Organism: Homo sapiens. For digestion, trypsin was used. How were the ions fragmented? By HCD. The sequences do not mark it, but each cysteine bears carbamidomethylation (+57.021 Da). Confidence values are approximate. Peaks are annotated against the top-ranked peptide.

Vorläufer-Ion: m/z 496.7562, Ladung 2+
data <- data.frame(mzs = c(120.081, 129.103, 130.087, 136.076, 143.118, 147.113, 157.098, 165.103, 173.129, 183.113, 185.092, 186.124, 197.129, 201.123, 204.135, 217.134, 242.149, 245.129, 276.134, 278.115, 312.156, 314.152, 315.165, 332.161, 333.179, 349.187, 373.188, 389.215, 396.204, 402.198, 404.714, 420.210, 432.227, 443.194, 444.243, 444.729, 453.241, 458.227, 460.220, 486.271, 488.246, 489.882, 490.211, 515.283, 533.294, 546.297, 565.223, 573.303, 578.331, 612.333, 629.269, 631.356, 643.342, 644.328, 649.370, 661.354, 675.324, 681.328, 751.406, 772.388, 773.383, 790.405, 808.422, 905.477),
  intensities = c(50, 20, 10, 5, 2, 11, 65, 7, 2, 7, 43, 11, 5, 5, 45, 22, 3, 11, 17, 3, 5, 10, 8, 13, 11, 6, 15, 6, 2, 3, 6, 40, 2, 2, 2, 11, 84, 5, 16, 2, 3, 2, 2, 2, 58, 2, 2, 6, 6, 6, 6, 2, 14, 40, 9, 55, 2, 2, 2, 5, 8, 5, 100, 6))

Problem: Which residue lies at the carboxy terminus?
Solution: K = lysine.

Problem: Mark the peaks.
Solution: y1 (147.113), y2 (204.135), y3 (333.179), y4 (420.210), y5 (533.294), y6 (661.354), y7 (808.422), y7 2+ (404.714), y8 (905.477), y8 2+ (453.241), b2 (185.092), b3 (332.161), b4 (460.220), b5 (573.303), y1-H2O (129.103), y1-NH3 (130.087), y2-H2O (186.124), y3-H2O (315.165), y4-H2O (402.198), y5-H2O (515.283), y6-H2O (643.342), y6-NH3 (644.328), y7-H2O (790.405), y7-NH3 2+ (396.204), y8-NH3 2+ (444.729), b3-H2O (314.152), b4-NH3 (443.194), a2 (157.098), a4 (432.227), parent-NH3 2+ (488.246), internal LS-CO (173.129), internal LS-H2O (183.113), internal LS (201.123), internal PF-CO (217.134), internal QL (242.149), internal PF (245.129), internal FQ (276.134), internal PFQ (373.188), internal QLSE (458.227), internal PFQL (486.271), Imm-F (120.081)

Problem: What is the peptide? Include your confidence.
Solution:
- SPFQLSEGK (confidence 0.99)

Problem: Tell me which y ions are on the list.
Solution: y1, y2, y3, y4, y5, y6, y7 and y8.

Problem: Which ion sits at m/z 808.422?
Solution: The ion y7 gives the peak at m/z 808.422; it corresponds to the last 7 residues (FQLSEGK), charge 1+.

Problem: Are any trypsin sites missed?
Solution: Zero missed sites.